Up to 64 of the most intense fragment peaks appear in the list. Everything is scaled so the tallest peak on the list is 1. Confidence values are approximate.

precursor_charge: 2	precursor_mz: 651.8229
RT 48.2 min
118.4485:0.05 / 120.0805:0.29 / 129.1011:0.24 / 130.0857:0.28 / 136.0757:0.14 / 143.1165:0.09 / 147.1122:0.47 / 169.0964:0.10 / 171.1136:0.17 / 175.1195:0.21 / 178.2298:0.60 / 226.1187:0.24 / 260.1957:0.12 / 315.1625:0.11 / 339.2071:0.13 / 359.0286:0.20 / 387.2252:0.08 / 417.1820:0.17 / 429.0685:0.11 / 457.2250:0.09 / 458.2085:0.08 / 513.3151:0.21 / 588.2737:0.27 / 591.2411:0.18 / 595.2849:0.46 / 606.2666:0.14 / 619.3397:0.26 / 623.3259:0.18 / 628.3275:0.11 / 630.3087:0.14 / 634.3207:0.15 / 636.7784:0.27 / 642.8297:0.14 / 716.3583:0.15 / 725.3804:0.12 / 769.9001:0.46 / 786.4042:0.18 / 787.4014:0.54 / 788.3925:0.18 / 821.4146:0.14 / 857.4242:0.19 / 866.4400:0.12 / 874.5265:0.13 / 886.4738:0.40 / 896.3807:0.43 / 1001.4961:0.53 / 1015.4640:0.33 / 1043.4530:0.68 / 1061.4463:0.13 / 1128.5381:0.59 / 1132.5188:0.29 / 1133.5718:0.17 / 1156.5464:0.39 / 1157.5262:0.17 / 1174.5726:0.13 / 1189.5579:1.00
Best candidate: IGMDVAASEFLK + a sodium ion in place of a proton (+21.982 Da) (site open) (confidence 90%)
Protein: Uncharacterized protein (I4F81_000164, A0ACC3BJ79) | Protein positions: 252-263
What each peak is:
120.0805	imm. F
129.1011	y(1)-H2O
130.0857	y(1)-NH3
143.1165	a(2)
147.1122	y(1)
171.1136	b(2)
260.1957	y(2)
417.1820	b(4)
595.2849	y(11)^2
642.8297	precursor-H2O^2
716.3583	y(6)
787.4014	y(7)
886.4738	y(8)
896.3807	b(9)
1001.4961	y(9)
1015.4640	a(10)
1043.4530	b(10)
1128.5381	a(11)
1132.5188	y(10)
1156.5464	b(11)
1189.5579	y(11)

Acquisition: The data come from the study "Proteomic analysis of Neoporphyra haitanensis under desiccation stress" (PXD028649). Species sampled: Pyropia haitanensis. Sample details: material: thalli; treatment: desiccation to 5% relative water content. Peptides were produced with trypsin as the protease. The fragmentation method was HCD, and the measurements were made on Orbitrap Fusion Lumos.